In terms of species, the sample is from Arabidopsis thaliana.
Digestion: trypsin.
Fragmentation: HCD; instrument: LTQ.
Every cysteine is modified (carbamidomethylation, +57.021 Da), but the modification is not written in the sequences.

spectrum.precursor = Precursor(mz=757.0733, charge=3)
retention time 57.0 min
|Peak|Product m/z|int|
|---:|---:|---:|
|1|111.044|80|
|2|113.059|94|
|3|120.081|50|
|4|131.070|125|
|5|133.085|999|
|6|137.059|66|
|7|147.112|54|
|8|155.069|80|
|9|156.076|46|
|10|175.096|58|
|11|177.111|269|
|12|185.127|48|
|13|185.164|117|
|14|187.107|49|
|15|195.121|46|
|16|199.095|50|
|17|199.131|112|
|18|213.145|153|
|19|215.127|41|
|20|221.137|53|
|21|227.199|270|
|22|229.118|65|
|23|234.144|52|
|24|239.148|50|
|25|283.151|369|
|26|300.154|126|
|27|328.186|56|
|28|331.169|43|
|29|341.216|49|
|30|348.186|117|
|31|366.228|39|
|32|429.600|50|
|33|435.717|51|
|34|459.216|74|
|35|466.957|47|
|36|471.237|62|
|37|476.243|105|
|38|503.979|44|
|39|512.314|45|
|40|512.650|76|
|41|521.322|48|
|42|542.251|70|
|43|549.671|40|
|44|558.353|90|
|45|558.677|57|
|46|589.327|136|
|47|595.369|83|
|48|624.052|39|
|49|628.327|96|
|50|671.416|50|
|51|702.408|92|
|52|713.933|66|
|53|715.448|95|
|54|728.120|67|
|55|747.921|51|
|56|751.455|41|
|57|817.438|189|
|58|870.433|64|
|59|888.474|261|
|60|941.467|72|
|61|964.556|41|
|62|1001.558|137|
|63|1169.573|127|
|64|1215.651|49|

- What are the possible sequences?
  VLDSNVNQALDVLADILQNSK, 0.99

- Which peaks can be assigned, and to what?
  m/z 888.474: y8
m/z 817.438: y7
m/z 1001.558: y9
m/z 589.327: y5
m/z 1169.573: b11
m/z 300.154: internal ALD
m/z 185.164: a2
m/z 348.186: y3
m/z 476.243: y4
m/z 628.327: b6
m/z 702.408: y6
m/z 459.216: y4-NH3
m/z 941.467: b9
m/z 870.433: b8
m/z 328.186: b3
m/z 147.112: y1
m/z 234.144: y2
m/z 1215.651: y11